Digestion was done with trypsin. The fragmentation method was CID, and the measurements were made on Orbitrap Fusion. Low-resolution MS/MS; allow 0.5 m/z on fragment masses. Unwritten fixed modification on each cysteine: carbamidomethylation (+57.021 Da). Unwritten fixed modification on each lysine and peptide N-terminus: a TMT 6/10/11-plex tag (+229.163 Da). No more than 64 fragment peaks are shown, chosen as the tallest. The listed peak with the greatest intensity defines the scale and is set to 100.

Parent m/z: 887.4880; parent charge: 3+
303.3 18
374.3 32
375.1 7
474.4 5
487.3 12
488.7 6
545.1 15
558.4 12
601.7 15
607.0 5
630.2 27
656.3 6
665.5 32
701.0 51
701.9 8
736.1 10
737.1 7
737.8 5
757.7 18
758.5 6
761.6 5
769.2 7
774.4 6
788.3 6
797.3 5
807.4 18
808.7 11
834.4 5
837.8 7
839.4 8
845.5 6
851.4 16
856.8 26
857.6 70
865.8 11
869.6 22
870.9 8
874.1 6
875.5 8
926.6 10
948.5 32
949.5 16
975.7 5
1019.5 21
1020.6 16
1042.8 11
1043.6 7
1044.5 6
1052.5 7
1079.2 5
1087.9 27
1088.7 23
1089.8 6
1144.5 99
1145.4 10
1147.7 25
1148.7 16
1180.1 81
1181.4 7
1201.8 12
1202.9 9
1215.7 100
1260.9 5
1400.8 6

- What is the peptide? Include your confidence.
  LMYVAPALIGAALQACTEALAAGR
Assignment confidence: high, 99%

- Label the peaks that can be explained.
  303.3 [y3]; 374.3 [y4]; 375.1 [y4 isotope]; 474.4 [b2]; 487.3 [y5]; 545.1 [b8²⁺]; 558.4 [y6]; 665.5 [b11²⁺]; 701.0 [b12²⁺]; 757.7 [b13²⁺]; 788.3 [y8]; 807.4 [b5]; 948.5 [y9]; 949.5 [y9 isotope]; 975.7 [b7]; 1019.5 [y10]; 1020.6 [y10 isotope]; 1052.5 [b18²⁺]; 1087.9 [b19²⁺]; 1144.5 [b20²⁺]; 1147.7 [y11]; 1148.7 [y11 isotope]; 1180.1 [b21²⁺]; 1201.8 [b9]; 1202.9 [b9 isotope]; 1215.7 [b22²⁺]; 1260.9 [y12]; 1400.8 [b12]